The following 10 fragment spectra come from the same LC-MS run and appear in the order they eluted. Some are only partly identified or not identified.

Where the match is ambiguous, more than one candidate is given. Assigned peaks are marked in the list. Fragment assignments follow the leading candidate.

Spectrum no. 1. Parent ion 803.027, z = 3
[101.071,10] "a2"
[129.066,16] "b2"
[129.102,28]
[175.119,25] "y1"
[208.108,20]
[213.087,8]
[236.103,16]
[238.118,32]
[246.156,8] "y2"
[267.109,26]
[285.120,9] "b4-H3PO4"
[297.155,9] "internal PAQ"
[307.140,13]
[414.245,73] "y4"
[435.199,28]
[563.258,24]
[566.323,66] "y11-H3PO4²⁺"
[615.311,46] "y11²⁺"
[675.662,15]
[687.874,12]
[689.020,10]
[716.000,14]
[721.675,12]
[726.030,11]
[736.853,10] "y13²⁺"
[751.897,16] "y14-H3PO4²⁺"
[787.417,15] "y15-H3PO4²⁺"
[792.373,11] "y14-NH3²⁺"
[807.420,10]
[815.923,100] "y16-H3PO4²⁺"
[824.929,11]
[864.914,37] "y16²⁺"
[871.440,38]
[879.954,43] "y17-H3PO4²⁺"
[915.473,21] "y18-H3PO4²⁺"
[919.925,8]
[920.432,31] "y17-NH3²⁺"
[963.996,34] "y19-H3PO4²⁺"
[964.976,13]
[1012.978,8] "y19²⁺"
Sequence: AGSS(ph)PAQGAQNEPPRLNAS(ph)PAAR (prob. 0.80) / AGS(ph)SPAQGAQNEPPRLNAS(ph)PAAR (prob. 0.20)
Positional isomers that this scan does not fully resolve.
Taxon: Homo sapiens

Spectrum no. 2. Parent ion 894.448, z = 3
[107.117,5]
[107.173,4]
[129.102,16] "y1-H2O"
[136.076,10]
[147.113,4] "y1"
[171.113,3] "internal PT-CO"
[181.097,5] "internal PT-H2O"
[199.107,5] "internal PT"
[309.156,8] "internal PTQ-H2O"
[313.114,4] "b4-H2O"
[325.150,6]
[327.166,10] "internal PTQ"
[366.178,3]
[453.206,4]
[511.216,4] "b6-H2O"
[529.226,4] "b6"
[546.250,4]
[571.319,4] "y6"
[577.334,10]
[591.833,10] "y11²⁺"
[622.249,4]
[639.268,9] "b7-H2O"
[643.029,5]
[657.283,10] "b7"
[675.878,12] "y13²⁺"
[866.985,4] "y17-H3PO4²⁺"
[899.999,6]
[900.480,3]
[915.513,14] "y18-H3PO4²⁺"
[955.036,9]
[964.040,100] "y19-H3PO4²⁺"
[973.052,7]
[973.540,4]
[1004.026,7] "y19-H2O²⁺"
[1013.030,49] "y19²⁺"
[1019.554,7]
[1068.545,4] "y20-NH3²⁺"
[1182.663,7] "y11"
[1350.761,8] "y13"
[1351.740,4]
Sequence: ADSGPTQPPLSLS(ph)PAPETKRPGQAAK (prob. 0.70) / ADSGPTQPPLS(ph)LSPAPETKRPGQAAK (prob. 0.15)
Positional isomers that this scan does not fully resolve.
Taxon: Homo sapiens

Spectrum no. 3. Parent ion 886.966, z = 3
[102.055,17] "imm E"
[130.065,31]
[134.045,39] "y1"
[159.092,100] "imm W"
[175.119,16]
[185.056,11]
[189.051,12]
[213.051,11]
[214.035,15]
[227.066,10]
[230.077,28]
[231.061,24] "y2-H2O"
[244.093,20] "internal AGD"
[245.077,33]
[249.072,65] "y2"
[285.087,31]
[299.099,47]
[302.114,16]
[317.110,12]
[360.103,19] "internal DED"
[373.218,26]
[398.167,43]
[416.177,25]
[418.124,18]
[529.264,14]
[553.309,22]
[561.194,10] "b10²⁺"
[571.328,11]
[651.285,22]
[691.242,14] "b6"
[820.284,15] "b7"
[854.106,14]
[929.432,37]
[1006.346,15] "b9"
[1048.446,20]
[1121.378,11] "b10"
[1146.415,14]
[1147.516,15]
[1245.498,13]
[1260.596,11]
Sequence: AIHS(ph)SDEGEDQAGDEDEDDEWDD (prob. 0.50) / AIHSS(ph)DEGEDQAGDEDEDDEWDD (prob. 0.35)
Positional isomers that this scan does not fully resolve.
Taxon: Homo sapiens

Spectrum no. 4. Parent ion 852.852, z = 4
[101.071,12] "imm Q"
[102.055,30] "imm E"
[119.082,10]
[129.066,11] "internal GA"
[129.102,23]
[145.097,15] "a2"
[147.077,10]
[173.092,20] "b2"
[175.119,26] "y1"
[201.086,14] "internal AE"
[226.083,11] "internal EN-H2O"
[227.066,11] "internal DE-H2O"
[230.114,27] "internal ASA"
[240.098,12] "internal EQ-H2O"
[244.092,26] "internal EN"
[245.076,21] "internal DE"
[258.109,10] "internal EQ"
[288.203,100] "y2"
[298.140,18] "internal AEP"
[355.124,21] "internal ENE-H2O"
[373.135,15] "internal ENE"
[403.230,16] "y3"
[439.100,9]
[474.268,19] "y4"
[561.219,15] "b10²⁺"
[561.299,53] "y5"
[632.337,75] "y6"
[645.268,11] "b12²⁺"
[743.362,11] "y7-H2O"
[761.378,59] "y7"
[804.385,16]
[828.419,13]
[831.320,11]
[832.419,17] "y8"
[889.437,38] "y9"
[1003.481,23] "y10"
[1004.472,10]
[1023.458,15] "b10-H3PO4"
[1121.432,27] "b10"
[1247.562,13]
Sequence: TAM(ox)ST(ph)PHVAEPAENEQDEQDENGAEASADLR (prob. 0.65) / TAM(ox)S(ph)TPHVAEPAENEQDEQDENGAEASADLR (prob. 0.30)
Positional isomers that this scan does not fully resolve.
Taxon: Homo sapiens

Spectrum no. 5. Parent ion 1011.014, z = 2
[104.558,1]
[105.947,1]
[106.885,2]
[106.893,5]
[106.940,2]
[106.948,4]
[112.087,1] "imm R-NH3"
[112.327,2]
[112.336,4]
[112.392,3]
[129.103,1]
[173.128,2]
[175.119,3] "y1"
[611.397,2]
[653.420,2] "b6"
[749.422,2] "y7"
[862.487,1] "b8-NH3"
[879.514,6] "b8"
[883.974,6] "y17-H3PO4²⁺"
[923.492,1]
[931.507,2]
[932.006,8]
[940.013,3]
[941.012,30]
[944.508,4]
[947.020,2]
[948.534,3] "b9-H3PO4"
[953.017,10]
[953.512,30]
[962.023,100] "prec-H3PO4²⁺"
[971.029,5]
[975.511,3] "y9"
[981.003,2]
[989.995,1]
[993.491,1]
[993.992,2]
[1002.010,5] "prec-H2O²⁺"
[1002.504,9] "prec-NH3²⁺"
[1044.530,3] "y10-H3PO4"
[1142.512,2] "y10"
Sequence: RLGGLRPES(ph)PESLTSVSR (prob. 0.90)
Mods: phosphorylation on S9 | Share of listed intensity explained: 53% | Taxon: Homo sapiens | Order not shown by the fragments: R1-R6, P7-E8, P10-E11, S12-S17

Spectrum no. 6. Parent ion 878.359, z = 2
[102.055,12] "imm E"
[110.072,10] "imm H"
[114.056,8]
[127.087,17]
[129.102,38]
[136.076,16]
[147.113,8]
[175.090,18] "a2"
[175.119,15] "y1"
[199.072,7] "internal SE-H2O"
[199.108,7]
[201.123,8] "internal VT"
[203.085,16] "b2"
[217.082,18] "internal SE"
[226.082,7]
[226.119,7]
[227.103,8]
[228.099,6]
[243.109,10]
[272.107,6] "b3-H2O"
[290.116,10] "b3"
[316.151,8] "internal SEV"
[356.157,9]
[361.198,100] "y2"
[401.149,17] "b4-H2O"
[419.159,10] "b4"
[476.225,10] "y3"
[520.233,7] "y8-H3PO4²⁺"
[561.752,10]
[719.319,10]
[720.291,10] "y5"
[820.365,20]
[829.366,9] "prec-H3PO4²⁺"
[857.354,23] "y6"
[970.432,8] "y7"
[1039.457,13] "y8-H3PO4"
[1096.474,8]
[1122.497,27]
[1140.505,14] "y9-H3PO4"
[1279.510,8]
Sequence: AMSEVTS(ph)LHEDDWR (prob. 0.99)
Mods: phosphorylation on S7 | Share of listed intensity explained: 61% | Taxon: Homo sapiens | Order not shown by the fragments: A1-M2, V5-S7, E10-D11

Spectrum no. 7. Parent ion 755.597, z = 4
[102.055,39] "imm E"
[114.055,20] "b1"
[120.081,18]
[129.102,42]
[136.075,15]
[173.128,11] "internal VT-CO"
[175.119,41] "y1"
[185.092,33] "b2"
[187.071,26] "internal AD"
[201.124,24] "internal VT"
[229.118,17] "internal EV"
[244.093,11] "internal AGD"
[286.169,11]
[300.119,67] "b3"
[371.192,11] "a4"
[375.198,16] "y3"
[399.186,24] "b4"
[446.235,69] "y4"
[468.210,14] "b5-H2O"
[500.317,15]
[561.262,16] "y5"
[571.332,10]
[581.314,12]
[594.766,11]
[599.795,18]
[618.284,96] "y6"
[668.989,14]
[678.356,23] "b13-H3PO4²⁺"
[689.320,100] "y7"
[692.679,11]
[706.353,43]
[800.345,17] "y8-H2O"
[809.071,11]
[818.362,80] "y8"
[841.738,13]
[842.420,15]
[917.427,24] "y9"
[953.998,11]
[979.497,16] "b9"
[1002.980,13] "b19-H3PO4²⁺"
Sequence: (ac)-AADVSVTHRPPLS(ph)PKS(ph)GAEVEAGDAAER (prob. 0.85) / (ac)-AADVS(ph)VTHRPPLSPKS(ph)GAEVEAGDAAER (prob. 0.05)
Positional isomers that this scan does not fully resolve.
Mods: acetylation on the N-terminus, phosphorylation on S13 and phosphorylation on S16 | Share of listed intensity explained: 75% | Taxon: Homo sapiens | Order not shown by the fragments: S5-R9, P10-E19, A26-E27

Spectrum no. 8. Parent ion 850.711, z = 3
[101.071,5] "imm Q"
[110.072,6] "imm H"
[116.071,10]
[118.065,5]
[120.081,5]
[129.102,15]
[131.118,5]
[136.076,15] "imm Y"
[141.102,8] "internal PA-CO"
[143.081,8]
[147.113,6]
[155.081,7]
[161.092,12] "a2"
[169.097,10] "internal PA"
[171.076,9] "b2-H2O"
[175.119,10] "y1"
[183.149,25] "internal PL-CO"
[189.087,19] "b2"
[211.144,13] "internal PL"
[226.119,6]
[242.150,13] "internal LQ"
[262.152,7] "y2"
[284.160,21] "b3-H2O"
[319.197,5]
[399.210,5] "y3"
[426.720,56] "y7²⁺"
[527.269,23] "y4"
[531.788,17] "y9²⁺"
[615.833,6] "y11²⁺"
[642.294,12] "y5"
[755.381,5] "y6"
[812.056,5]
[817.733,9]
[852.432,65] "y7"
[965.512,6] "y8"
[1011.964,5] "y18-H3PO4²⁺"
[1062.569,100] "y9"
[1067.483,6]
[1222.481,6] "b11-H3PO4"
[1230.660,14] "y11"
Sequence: STLQDSDEYS(ph)NPAPLPLDQHSR (prob. 0.50) / STLQDS(ph)DEYSNPAPLPLDQHSR (prob. 0.50)
Positional isomers that this scan does not fully resolve.
Taxon: Homo sapiens

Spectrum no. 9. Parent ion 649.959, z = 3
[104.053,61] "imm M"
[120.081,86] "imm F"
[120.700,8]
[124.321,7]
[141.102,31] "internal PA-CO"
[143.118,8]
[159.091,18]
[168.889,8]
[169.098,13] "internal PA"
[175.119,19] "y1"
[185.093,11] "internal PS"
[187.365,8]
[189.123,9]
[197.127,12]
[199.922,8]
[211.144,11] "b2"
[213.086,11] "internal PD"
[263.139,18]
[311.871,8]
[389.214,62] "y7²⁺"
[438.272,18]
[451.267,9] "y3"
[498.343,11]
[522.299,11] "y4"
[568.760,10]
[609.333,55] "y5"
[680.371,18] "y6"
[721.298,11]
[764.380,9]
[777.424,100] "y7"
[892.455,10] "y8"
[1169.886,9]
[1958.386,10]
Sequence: IPST(ph)PDSFMDPASALYR (prob. 0.45) / IPSTPDS(ph)FMDPASALYR (prob. 0.30) / IPS(ph)TPDSFMDPASALYR (prob. 0.25)
Positional isomers that this scan does not fully resolve.
Taxon: Homo sapiens

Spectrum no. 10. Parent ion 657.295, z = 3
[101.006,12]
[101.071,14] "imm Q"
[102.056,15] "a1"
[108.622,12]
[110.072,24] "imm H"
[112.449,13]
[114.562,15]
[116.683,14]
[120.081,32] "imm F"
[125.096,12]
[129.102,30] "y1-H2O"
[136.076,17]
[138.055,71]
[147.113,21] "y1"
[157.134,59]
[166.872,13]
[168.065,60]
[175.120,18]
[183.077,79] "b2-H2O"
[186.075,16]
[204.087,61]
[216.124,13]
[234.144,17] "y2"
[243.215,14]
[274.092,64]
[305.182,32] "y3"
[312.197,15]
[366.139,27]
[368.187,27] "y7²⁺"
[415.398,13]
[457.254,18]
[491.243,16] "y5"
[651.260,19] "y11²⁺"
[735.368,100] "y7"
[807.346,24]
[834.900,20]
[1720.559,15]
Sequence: (ac)-SAIQNLHS(ph)FDPFADASK (prob. 0.80) / (ac)-S(ph)AIQNLHSFDPFADASK (prob. 0.10)
Positional isomers that this scan does not fully resolve.
Taxon: Homo sapiens

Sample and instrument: Source organism: Homo sapiens. Experimental condition: health: multiple myeloma; strain: MM.1S; extract: phosphopeptide enrichment (Fe3+-IMAC). Protease used: trypsin. Mass spectrometer Q Exactive Plus, fragmentation HCD.